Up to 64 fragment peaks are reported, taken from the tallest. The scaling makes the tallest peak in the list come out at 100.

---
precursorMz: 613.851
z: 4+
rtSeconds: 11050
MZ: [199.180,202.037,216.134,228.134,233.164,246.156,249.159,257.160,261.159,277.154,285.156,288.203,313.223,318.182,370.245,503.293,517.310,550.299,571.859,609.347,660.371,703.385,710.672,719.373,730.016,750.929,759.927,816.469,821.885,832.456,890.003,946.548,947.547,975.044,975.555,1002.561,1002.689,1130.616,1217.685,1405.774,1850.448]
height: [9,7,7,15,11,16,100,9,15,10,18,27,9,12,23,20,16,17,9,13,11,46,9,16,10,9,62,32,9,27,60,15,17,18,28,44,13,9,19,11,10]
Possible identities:
1. YLGGLGLFILSTSKGILTDKEAR (confidence 99%)
Mods: none
Elemental formula: C112H186N28O33
Calculated mass: 2451.3737 Da
Bond coverage: 12 of 22
Organism: Chlorobaculum tepidum
Order not shown by the fragments: Y1-L2, G3-G6, S11-T12, S13-K14, G15-I16, T18-D19, K20-E21, A22-R23
Annotated peaks: 246.156 [y2], 503.293 [y4], 719.373 [y6], 832.456 [y7], 1002.561 [y9], 1217.685 [y11], 609.347 [y11++], 1405.774 [y13], 703.385 [y13++], 759.927 [y14++], 816.469 [y15++], 890.003 [y16++], 946.548 [y17++], 277.154 [b2], 975.555 [b19++], 750.929 [y14-H2O++], 249.159 [a2], 216.134 [int. SK], 228.134 [int. LGG], 233.164 [int. LF-CO], 261.159 [int. LF], 285.156 [int. GGLG], 318.182 [int. GLF]

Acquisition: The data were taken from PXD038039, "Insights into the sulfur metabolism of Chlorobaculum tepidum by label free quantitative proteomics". Sample organism: Chlorobaculum tepidum TLS. Label-free proteomics of the green sulfur bacterium Chlorobaculum tepidum at different metabolic states: sulfur production (10 h), start (20 h) and end (40 h) of sulfur consumption after incubation. Whole cell lysates and purified extracellular sulfur globules were analysed. Conditions of this sample: material: whole cell lysate; time: 40 hours post incubation. Protein cleavage by trypsin. Ions fragmented via HCD.